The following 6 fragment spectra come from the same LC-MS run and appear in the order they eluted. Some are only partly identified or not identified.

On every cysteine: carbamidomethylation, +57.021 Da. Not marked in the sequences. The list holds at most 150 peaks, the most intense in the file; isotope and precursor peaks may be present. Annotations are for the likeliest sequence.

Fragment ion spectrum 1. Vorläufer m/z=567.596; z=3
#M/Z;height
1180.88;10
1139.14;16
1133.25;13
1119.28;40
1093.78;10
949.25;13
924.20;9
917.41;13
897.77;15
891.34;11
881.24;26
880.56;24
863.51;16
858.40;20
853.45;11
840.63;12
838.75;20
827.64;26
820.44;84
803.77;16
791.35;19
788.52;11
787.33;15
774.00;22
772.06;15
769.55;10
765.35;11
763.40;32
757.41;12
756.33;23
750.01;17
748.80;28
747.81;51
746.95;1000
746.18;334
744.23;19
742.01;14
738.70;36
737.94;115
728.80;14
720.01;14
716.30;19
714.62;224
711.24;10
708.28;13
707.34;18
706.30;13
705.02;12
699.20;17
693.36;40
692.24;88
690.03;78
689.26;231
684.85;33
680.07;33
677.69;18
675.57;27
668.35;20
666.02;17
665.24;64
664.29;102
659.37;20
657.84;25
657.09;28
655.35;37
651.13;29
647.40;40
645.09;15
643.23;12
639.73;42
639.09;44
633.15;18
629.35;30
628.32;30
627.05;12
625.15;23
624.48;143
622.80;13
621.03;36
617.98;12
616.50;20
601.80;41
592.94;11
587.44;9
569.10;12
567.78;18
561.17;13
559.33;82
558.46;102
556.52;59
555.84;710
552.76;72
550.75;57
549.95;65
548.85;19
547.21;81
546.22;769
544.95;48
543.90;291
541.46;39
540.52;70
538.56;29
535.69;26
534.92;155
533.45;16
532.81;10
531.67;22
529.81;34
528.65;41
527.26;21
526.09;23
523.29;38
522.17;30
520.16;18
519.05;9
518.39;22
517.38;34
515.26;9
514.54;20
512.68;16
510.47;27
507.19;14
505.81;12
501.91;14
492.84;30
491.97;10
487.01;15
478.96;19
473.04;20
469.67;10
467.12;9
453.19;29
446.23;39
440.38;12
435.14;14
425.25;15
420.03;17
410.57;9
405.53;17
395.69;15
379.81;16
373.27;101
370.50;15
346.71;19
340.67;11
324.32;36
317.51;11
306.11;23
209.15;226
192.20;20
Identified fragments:
ion	m/z
y3	373.27
y6	692.24
y7	820.44
y8^2	446.23
y9^2	510.47
y12^2	689.26
y13^2	746.95
y14^3	543.90
b2	209.15
b3	324.32
b4	453.19
b8	881.24
b13^2	714.62
y13-18^2	737.94
b3-18	306.11
b6-18	664.29
y6 isotope	693.36
Interpretation: AHDENN[Deamidated]QAKM[Oxidation]GDVVR (prob. 50%) / AHDEN[Deamidated]NQAKM[Oxidation]GDVVR (prob. 30%) / AHDENNQ[Deamidated]AKM[Oxidation]GDVVR (prob. 10%)
Same sequence; the site is what is uncertain.

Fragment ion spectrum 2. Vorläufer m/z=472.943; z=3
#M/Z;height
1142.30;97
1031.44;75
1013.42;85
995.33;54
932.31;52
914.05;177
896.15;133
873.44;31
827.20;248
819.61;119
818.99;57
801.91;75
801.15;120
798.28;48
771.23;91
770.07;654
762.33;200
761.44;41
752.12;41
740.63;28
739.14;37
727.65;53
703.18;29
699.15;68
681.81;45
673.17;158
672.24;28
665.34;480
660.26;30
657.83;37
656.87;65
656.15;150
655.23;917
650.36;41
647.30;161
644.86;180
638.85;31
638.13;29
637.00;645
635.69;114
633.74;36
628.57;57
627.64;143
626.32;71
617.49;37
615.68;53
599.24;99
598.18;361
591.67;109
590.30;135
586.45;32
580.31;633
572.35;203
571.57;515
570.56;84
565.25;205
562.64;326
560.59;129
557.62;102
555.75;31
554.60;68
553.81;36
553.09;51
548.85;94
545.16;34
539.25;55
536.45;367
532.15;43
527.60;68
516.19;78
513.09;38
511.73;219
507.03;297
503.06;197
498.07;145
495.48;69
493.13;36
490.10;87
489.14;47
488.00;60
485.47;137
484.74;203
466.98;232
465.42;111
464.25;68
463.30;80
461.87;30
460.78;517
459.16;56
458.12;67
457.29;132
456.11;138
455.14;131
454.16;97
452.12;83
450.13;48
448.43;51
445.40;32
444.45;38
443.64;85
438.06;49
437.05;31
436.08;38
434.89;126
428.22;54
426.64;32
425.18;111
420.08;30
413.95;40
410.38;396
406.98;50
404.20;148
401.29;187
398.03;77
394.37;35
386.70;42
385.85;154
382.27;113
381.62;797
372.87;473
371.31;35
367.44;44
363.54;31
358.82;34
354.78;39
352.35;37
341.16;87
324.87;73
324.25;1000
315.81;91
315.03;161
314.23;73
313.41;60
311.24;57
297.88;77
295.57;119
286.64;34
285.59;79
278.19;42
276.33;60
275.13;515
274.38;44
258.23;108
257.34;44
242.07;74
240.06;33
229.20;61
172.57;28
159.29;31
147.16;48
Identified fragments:
ion	m/z
y2	275.13
y3	404.20
y4	503.06
y5	590.30
y5^2	295.57
y6	647.30
y6^2	324.25
y7	762.33
y7^2	381.62
y8^2	410.38
y9	932.31
y10	1031.44
y11^2	580.31
y12^2	637.00
y13^2	665.34
b6	598.18
b7	655.23
b8	770.07
b9	827.20
b11	1013.42
b12	1142.30
b12^2	571.57
b13^2	635.69
b12-18^2	562.64
b8^2 or b4	385.85
b11^2 or y10-18^2	507.03
b6 isotope	599.24
b7 isotope	656.15
b8 isotope	771.23
Interpretation: SGIKVLGN[Deamidated]GSVEKK (prob. 99%)
Chemical formula: C61H109N17O21
Monoisotopic mass: 1415.7984 Da
Backbone bonds with an ion: 13 of 13

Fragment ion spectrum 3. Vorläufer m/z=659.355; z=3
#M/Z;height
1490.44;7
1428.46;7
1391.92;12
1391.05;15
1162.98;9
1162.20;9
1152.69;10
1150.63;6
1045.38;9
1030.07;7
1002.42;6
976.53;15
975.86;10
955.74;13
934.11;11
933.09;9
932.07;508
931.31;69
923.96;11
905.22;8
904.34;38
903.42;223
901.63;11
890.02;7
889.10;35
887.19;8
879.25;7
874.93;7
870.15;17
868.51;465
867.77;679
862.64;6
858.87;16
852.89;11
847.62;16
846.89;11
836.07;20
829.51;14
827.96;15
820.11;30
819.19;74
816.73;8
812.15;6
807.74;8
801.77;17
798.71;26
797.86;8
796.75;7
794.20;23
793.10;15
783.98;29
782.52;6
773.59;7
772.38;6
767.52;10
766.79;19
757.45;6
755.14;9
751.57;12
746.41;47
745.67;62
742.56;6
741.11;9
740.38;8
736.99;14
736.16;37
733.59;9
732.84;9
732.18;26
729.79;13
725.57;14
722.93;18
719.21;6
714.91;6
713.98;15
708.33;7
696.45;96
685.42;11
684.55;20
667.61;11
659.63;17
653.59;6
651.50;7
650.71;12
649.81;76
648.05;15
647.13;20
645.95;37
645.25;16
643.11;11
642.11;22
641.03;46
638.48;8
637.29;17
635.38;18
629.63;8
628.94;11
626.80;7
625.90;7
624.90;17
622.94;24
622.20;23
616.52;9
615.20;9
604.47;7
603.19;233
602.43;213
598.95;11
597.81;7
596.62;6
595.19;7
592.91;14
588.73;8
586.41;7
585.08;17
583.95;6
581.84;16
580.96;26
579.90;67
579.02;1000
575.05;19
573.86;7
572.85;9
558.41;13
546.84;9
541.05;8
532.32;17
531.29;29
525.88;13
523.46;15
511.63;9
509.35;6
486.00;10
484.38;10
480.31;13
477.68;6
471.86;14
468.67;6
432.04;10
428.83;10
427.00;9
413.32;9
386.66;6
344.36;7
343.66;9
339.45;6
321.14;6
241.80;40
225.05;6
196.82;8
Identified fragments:
ion	m/z
y13^2	645.95
y14^2	696.45
y17^2	867.77
y17^3	579.02
y18^2	903.42
y19^2	932.07
Interpretation: IGAPFVTGASVEGTVEKQ[Deamidated]GK (prob. 90%)
Chemical formula: C87H142N22O30
Monoisotopic mass: 1975.0262 Da
Backbone bonds with an ion: 5 of 19

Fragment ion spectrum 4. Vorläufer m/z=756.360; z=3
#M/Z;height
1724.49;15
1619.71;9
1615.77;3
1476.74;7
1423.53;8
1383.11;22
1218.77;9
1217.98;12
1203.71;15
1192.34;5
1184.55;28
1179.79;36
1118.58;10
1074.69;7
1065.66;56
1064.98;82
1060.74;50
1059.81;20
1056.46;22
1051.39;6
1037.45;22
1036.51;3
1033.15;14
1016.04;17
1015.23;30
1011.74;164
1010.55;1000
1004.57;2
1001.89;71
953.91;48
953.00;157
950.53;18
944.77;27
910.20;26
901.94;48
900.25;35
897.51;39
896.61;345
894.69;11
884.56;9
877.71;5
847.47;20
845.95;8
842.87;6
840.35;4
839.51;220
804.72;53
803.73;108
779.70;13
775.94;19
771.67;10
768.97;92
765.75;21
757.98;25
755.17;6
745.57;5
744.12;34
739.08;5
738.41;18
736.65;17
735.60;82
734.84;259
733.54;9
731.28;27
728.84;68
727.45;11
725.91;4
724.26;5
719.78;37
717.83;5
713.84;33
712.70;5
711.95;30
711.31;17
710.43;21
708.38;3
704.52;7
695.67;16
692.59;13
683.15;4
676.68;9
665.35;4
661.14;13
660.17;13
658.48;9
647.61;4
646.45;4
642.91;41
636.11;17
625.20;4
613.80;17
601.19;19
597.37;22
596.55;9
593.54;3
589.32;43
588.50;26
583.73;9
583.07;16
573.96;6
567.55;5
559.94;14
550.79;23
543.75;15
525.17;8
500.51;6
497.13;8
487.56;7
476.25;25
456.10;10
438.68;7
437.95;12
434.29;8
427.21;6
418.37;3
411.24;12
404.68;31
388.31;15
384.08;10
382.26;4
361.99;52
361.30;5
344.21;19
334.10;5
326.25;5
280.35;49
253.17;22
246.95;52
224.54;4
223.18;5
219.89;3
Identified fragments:
ion	m/z
y15^2	803.73
y16^2	839.51
y17^2	896.61
y18^2	953.00
y19^2	1010.55
y20^2	1059.81
b2	246.95
b3	361.99
b5	589.32
b7	731.28
b20-18^2	1037.45
Interpretation: M[Oxidation]VDLNAADVEAAMRMVEGTAR picked at isotope +1 (prob. 45%)

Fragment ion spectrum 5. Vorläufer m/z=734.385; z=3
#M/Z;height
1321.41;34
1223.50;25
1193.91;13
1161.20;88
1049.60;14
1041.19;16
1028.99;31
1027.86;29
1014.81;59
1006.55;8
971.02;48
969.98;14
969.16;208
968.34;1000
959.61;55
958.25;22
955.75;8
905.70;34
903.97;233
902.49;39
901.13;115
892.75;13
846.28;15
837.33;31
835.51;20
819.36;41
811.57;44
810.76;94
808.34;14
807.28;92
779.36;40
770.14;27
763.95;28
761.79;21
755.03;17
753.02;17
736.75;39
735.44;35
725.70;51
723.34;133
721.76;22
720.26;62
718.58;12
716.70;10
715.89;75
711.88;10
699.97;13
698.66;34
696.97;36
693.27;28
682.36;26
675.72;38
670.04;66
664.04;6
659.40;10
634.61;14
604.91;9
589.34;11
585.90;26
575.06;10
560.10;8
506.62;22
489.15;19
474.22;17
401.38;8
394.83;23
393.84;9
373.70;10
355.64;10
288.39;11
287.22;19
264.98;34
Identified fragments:
ion	m/z
y17^2	810.76
y19^2	903.97
y20^2	968.34
b2	264.98
b6	693.27
b12	1223.50
b21^2	1027.86
Interpretation: TYEDALAFIAAGATRLGTSSGK picked at isotope +1 (prob. 90%)
Chemical formula: C96H154N26O33
Monoisotopic mass: 2199.1172 Da
Backbone bonds with an ion: 6 of 21

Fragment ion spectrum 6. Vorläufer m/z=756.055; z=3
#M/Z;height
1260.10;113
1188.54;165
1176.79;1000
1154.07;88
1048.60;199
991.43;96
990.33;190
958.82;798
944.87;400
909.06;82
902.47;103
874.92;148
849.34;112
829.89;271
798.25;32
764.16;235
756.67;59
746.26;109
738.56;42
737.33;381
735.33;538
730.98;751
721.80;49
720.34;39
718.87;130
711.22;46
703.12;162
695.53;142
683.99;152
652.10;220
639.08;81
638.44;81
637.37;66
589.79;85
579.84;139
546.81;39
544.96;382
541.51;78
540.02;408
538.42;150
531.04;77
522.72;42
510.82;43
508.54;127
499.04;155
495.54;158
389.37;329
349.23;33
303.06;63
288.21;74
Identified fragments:
ion	m/z
y3	349.23
y10	1176.79
y11^2	638.44
b9	990.33
b10^2	544.96
b17^2	958.82
y6-18	720.34
y10-18^2	579.84
b16^2 or b8-17	902.47
b9 isotope	991.43
Interpretation: VNEKDFEGAVPDLLM[Oxidation]ELTTK picked at isotope +1 (prob. 65%)

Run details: Sampled organism(s): Trichococcus patagoniensis. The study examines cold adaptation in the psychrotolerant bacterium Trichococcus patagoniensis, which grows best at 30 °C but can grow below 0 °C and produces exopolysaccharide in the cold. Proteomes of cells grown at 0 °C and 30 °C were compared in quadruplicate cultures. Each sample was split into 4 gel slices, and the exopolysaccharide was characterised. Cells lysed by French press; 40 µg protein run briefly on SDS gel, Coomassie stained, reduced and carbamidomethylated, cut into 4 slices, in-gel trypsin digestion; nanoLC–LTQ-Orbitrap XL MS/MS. Sample details: strain: DSM 18806T; material: cells; treatment: growth at 0 °C; extract: French press lysate, in-gel tryptic digest; fraction: gel slice d. enzyme=trypsin. For these spectra the fragmentation method was CID. Low-resolution MS/MS; allow 0.5 m/z on fragment masses.